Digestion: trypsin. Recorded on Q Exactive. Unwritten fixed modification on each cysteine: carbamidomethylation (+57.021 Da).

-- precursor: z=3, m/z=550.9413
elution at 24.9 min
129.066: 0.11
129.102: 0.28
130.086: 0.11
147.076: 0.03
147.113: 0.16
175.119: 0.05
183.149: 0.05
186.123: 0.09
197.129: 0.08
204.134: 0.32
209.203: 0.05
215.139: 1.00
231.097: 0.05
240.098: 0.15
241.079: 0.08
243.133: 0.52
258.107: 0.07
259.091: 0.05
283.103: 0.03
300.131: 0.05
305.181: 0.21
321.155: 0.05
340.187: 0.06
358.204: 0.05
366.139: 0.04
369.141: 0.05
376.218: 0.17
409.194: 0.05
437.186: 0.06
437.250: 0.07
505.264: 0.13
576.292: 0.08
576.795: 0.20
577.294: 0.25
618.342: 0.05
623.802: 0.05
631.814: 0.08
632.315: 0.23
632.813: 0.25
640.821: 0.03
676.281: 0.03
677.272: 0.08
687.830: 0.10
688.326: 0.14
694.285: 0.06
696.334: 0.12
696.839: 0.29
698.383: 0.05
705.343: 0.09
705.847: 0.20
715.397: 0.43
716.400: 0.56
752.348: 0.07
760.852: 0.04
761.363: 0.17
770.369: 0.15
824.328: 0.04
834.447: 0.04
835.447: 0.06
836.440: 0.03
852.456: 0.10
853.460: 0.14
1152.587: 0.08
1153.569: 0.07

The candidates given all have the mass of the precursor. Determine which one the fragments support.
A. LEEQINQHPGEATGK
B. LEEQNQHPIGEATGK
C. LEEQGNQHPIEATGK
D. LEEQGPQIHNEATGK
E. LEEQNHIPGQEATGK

Answer: C
Count of matched b and y ions: 7 for A, 7 for B, 11 for C, 7 for D and 7 for E.

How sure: 99%
Labelled peaks: 129.102 = y1-H2O | 130.086 = y1-NH3 | 147.113 = y1 | 186.123 = y2-H2O | 204.134 = y2 | 215.139 = a2 | 231.097 = internal-EE-CO | 240.098 = internal-EQ-H2O | 243.133 = b2 | 258.107 = internal-EQ | 259.091 = internal-EE | 300.131 = internal-QGN | 305.181 = y3 | 340.187 = internal-PIE | 358.204 = y7++ | 376.218 = y4 | 437.186 = internal-GNQH | 505.264 = y5 | 576.292 = y11++ | 618.342 = y6 | 631.814 = y12-NH3++ | 696.334 = y13-NH3++ | 715.397 = y7 | 760.852 = y14-NH3++ | 834.447 = y8-H2O | 852.456 = y8